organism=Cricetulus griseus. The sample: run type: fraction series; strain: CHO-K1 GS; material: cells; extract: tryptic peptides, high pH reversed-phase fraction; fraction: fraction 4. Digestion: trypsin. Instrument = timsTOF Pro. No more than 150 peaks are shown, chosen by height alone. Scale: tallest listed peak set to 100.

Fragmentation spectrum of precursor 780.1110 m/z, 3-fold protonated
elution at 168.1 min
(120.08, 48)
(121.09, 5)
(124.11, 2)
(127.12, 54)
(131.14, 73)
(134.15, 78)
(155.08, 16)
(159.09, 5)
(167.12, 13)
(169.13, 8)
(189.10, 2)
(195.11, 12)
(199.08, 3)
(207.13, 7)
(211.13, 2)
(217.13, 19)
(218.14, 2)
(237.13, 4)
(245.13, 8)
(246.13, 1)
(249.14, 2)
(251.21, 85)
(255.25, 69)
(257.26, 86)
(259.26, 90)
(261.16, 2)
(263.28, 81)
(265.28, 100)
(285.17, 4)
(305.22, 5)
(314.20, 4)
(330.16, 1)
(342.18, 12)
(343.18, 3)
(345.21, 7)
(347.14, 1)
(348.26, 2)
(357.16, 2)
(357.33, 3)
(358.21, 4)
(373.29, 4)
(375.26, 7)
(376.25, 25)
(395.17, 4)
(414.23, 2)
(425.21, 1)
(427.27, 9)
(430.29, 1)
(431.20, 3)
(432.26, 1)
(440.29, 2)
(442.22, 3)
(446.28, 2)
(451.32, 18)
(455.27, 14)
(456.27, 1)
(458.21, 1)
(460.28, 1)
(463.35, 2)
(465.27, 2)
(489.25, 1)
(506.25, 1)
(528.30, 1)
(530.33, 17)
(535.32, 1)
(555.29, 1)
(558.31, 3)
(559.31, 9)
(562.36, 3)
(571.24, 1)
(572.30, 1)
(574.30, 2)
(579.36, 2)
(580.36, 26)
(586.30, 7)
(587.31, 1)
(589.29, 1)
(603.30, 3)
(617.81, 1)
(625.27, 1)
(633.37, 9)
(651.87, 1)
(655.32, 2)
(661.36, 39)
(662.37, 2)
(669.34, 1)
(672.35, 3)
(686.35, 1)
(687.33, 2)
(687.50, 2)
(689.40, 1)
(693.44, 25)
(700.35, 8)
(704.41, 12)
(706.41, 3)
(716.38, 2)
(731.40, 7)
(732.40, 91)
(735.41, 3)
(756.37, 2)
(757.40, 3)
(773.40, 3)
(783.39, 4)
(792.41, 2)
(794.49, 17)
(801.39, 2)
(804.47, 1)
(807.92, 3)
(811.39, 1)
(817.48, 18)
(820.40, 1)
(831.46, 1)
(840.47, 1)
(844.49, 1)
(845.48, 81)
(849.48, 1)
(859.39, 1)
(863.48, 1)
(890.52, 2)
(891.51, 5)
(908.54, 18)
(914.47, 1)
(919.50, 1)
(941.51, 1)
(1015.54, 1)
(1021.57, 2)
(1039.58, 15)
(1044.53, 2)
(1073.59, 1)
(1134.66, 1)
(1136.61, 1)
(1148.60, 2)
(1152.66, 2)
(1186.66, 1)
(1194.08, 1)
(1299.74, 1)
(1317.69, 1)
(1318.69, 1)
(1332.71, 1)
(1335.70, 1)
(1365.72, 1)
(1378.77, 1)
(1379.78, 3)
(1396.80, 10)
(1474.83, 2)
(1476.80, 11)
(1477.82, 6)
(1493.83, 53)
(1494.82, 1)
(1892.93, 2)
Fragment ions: 451.32 y1 +K[TMTpro]; 580.36 y2 +E; 693.44 y3 +L; 794.49 y4 +T; 908.54 y5 +N; 1152.66 y7 +IM; 1493.83 y10 +PPF; 376.25 b1 +[TMTpro]-A; 530.33 b3 +PG; 661.36 b4 +M; 732.40 b5 +A; 845.48 b6 +I; 1039.58 b8 +PP; 1186.66 b9 +F; 1299.74 b10 +I; 562.36 y2-H2O; 890.52 y5-H2O; 891.51 y5-NH3; 1134.66 y7-H2O; 1378.77 y9-H2O; 1476.80 y10-NH3; 1021.57 b8-H2O; 633.37 a4; 704.41 a5; 342.18 int. PPF; 358.21 int. PFI; 455.27 int. IPPF; 489.25 int. PFIM; 586.30 int. PPFIM; 120.08 imm. F; 127.12 reporter ion; 131.14 reporter ion; 134.15 reporter ion; 121.09 imm. F iso1; 343.18 int. PPF iso1; 456.27 int. IPPF iso1; 662.37 b4 iso1
Peptide matches: {"[TMTpro]-APGMAIPPFIMNTLEK[TMTpro]": 0.99}
Formula: C95[13C]14H178N20[15N]4O27S2
Calculated mass: 2337.3086 Da
Precursor error: +1.1 ppm
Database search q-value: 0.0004
Residues whose order the peaks leave open: P2-G3